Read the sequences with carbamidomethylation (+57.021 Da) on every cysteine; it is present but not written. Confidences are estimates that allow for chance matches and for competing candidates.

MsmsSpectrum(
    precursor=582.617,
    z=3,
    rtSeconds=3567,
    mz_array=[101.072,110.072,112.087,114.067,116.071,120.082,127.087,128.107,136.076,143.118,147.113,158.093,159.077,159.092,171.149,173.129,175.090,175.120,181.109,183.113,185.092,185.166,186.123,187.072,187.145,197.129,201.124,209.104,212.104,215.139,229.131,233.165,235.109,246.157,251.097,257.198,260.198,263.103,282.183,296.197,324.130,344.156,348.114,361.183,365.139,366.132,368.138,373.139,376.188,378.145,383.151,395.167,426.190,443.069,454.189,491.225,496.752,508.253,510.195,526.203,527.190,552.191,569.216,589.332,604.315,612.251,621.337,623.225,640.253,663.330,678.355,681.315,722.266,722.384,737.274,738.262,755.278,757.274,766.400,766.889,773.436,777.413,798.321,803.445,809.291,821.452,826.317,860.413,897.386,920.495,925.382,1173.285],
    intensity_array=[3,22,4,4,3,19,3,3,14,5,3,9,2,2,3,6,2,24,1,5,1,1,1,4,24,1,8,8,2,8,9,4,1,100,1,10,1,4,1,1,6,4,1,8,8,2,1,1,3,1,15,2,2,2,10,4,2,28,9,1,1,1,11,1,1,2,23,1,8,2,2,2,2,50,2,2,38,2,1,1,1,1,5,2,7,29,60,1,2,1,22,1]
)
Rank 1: NMHADADAVVTLFDAR
How sure: firm, 99%
Modifications: none | Elemental formula: C74H116N22O25S | Calculated mass: 1744.8203 Da | Matched intensity: 85% | Backbone bonds with an ion: 13 of 15 | Precursor neutral mass: 1744.829 Da
Ions assigned: 110.072 imm(H); 112.087 imm(R-NH3); 120.082 imm(F); 158.093 y1-NH3+; 159.077 int AD-CO; 173.129 int VT-CO; 175.120 y1+; 181.109 int HA-CO; 183.113 int VT-H2O; 187.072 int AD; 187.145 int TL-CO; 197.129 int TL-H2O; 201.124 int VT; 209.104 int HA; 215.139 int TL; 229.131 y2-NH3+; 235.109 int FD-CO; 246.157 y2+; 263.103 int FD; 324.130 int HAD; 344.156 y3-NH3+; 361.183 y3+; 365.139 b3-H2O+; 373.139 int ADAD; 376.188 int LFD; 378.145 b7++; 383.151 b3+; 395.167 int HADA; 426.190 a4+; 454.189 b4+; 491.225 y4-NH3+; 508.253 y4+; 552.191 b5-NH3+; 569.216 b5+; 604.315 y5-NH3+; 621.337 y5+; 623.225 b6-NH3+; 640.253 b6+; 722.384 y6+; 737.274 b7-H2O+; 738.262 b7-NH3+; 755.278 b7+; 798.321 a8+; 803.445 y7-H2O+; 809.291 b8-NH3+; 821.452 y7+; 826.317 b8+; 897.386 a9+; 925.382 b9+

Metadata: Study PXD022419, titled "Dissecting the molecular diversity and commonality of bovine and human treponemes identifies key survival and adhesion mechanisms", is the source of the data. The sample: material: cell pellet. Enzymatic digestion was performed using trypsin. The instrument in this experiment was Q Exactive.